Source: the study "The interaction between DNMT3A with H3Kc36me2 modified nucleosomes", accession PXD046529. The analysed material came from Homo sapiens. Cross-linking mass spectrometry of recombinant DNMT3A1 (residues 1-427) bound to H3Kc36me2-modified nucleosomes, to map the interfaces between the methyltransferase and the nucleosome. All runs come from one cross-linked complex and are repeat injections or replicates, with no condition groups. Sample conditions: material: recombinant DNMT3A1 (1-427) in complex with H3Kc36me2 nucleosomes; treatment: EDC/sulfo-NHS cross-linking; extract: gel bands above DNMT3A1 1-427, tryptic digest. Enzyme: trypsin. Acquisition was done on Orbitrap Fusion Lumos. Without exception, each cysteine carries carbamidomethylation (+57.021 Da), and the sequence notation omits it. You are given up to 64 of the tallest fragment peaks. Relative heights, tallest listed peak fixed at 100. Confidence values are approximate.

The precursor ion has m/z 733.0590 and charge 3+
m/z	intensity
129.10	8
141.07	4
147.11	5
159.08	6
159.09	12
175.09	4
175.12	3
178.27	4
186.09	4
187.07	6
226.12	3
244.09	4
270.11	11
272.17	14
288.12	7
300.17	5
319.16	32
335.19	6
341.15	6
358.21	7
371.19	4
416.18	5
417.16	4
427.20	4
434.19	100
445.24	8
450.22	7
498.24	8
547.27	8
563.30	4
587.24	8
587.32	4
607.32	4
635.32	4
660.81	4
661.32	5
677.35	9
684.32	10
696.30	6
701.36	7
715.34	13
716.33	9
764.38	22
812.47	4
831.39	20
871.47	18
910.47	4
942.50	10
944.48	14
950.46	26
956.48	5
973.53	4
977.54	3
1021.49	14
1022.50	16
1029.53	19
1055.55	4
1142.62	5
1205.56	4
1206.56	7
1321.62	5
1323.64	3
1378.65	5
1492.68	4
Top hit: unassigned
Observed mass: 2196.155 Da